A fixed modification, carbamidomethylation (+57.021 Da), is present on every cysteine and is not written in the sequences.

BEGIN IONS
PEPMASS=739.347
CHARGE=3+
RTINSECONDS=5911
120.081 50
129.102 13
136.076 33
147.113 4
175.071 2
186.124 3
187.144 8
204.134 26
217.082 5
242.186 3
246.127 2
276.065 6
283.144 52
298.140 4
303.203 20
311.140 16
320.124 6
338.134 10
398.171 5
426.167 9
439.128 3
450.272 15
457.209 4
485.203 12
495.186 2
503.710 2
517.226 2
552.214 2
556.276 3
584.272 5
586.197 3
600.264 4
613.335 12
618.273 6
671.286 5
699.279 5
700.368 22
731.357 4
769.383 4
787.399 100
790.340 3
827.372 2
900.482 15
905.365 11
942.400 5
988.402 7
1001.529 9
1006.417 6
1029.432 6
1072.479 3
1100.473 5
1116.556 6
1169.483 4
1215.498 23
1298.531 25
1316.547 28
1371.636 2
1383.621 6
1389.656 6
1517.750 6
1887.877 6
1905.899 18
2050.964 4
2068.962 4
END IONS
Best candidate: FYDCLKN(+0.98)SADTISSYFVGK (0.99)
Mods: deamidation on N7
Theoretical neutral mass: 2215.0143 Da
Bond coverage: 18 of 18
Ion assignments: 120.081 (immonium F), 129.102 (y(1)-H2O+), 136.076 (immonium Y), 147.113 (y(1)+), 175.071 (internal-SS), 186.124 (y(2)-H2O+), 204.134 (y(2)+), 217.082 (internal-DT), 242.186 (internal-LK), 276.065 (internal-DC), 283.144 (a(2)+), 303.203 (y(3)+), 311.140 (b(2)+), 320.124 (internal-SSY-H2O), 338.134 (internal-SSY), 398.171 (a(3)+), 426.167 (b(3)+), 439.128 (internal-YDC), 450.272 (y(4)+), 485.203 (internal-SSYF), 552.214 (internal-YDCL), 586.197 (b(4)+), 613.335 (y(5)+), 671.286 (a(5)+), 699.279 (b(5)+), 700.368 (y(6)+), 769.383 (y(7)-H2O+), 787.399 (y(7)+), 827.372 (b(6)+), 900.482 (y(8)+), 942.400 (b(7)+), 1001.529 (y(9)+), 1029.432 (b(8)+), 1072.479 (a(9)+), 1100.473 (b(9)+), 1116.556 (y(10)+), 1215.498 (b(10)+), 1298.531 (b(11)-H2O+), 1316.547 (b(11)+), 1371.636 (y(13)-H2O+), 1389.656 (y(13)+), 1517.750 (y(14)+), 1887.877 (y(17)-H2O+), 1905.899 (y(17)+), 2068.962 (y(18)+)

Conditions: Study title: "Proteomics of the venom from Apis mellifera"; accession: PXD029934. Origin (species): Apis mellifera. Experimental condition: material: crude venom. Digestion of the proteins employed trypsin. MS/MS acquired on Q Exactive HF-X.